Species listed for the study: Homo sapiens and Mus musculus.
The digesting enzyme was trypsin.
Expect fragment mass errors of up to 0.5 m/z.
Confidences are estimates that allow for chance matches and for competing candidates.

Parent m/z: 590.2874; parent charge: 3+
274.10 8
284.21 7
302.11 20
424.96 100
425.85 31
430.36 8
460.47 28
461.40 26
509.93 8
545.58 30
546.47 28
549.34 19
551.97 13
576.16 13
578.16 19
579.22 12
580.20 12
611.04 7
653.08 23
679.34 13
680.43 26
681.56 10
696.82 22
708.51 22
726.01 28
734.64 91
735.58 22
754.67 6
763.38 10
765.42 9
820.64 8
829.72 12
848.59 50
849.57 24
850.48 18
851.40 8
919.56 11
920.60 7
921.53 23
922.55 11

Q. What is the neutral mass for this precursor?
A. Neutral mass: 1767.840 Da; formula: (m/z − 1.00728) × 3.

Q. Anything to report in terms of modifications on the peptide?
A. Yes. Modification entry: carbamylation on K6.

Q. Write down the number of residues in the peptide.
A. A total of 14 residues.

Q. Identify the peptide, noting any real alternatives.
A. DWYDVK[Carbamyl]APAMFNIR (fairly high)

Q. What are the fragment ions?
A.
ion	m/z
y7++	424.96
y12++	734.64
y7+	848.59
b9++	545.58
y8++	460.47
y5+	680.43
y7+ isotope	849.57
y11++	653.08
b7+	921.53
b2+	302.11
y4+	549.34
b5+	679.34
b4+	580.20
y8+	919.56
b7+ isotope	922.55
y5+ isotope	681.56
a2+	274.10
b8++	509.93
b2-H2O+	284.21
b10++	611.04
y8+ isotope	920.60